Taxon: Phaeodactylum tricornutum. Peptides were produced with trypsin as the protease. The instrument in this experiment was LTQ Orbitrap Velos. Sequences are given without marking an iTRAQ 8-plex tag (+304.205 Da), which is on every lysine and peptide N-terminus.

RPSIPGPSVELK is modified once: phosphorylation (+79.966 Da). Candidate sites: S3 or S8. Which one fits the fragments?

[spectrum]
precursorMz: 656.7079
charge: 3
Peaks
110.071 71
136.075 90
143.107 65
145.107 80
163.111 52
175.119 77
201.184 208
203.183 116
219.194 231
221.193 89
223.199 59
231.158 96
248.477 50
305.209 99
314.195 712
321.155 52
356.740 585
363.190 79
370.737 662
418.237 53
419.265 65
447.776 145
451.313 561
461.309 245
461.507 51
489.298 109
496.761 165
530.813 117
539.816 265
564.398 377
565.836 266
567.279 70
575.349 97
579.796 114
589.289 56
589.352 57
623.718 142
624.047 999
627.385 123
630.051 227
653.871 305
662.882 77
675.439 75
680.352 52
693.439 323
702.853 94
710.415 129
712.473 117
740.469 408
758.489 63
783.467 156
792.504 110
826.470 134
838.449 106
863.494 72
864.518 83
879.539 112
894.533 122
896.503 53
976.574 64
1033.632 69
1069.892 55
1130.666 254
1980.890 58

The modified residue is S3: RPS(ph)IPGPSVELK. Modification at S3 explains b6++ at 496.761, y8++ at 565.836 and y8 at 1130.666; modification at S8 does not.

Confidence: 99%
Ion assignments: 231.158 = b1++, 305.209 = intact tag, 314.195 = b3-H3PO4++, 363.190 = b3++, 370.737 = b4-H3PO4++, 419.265 = b5-H3PO4++, 447.776 = b6-H3PO4++, 451.313 = y1, 461.309 = b1, 496.761 = b6++, 539.816 = b8-H3PO4++, 564.398 = y2, 565.836 = y8++, 579.796 = b8-H2O++, 589.352 = b9-H3PO4++, 624.047 = precursor-H3PO4+++, 627.385 = b3-H3PO4, 653.871 = b10-H3PO4++, 675.439 = y3-H2O, 693.439 = y3, 702.853 = b10++, 710.415 = b11-H3PO4++, 740.469 = b4-H3PO4, 792.504 = y4, 838.449 = b4, 879.539 = y5, 894.533 = b6-H3PO4, 976.574 = y6, 1130.666 = y8